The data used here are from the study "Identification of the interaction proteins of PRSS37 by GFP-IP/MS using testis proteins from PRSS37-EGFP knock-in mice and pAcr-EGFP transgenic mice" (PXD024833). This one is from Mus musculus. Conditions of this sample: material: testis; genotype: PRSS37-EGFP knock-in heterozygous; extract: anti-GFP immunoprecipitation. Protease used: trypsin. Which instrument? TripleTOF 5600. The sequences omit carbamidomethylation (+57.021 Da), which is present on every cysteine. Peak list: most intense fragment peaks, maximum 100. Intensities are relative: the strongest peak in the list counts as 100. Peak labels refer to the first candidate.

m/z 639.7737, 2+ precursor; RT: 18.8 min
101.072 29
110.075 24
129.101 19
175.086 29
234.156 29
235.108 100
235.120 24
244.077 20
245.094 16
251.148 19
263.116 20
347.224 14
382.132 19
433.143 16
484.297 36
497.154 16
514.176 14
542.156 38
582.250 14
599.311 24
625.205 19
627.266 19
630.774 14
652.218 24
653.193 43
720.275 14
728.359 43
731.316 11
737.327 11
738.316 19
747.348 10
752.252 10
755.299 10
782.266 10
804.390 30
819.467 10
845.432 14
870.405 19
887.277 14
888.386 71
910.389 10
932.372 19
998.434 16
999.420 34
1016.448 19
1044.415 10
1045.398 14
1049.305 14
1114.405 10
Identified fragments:
347.22,y3+ +ISK
484.30,y4+ +H
599.31,y5+ +D
728.36,y6+ +E
888.39,y7+ +C
1016.45,y8+ +Q
582.25,y9++ +F
1045.40,b8+
129.10,y1-H2O+
998.43,y8-H2O+
999.42,y8-NH3+
245.09,b2-H2O+
1114.41,b9-H2O+
235.11,a2+
630.77,precursor-H2O++
382.13,int EDH
101.07,imm(Q)
First choice: DFQCEDHISK (0.99)
Modifications: only the fixed ones
Chemical formula: C53H79N15O20S
Theoretical neutral mass: 1277.5347 Da
Bonds covered: 8 of 9
Taxon: Mus musculus
Precursor neutral mass: 1277.533 Da
Order taken from the database: S9-K10